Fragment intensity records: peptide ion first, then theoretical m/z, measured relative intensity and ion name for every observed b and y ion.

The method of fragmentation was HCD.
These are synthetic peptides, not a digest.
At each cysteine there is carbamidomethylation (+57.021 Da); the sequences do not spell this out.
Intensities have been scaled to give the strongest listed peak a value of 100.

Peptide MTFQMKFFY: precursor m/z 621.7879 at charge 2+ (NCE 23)
182.081 100 y1
233.095 54 b2
329.150 38 y2
380.164 3 b3
457.717 8 b7^2
476.218 5 y3
505.744 42 y7^2
508.222 18 b4
531.251 19 b8^2
556.268 9 y8^2
604.313 23 y4
639.263 13 b5
735.353 44 y5
767.358 11 b6
863.412 35 y6
914.426 62 b7
1010.480 82 y7
1061.495 90 b8
1111.528 30 y8

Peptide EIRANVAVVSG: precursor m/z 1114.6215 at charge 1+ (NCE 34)
399.235 40 b3
470.272 11 b4
584.315 15 b5
754.421 11 b7
853.489 8 b8
872.495 9 y9
952.557 8 b9
985.579 100 y10
1039.589 13 b10

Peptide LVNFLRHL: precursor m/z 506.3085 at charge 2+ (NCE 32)
132.102 3 y1
213.160 17 b2
269.161 8 y2
327.203 9 b3
343.211 3 y5^2
400.232 11 y6^2
425.262 9 y3
440.761 2 b7^2
449.767 13 y7^2
538.346 21 y4
685.414 24 y5
743.456 5 b6
799.457 100 y6
880.515 3 b7
898.526 15 y7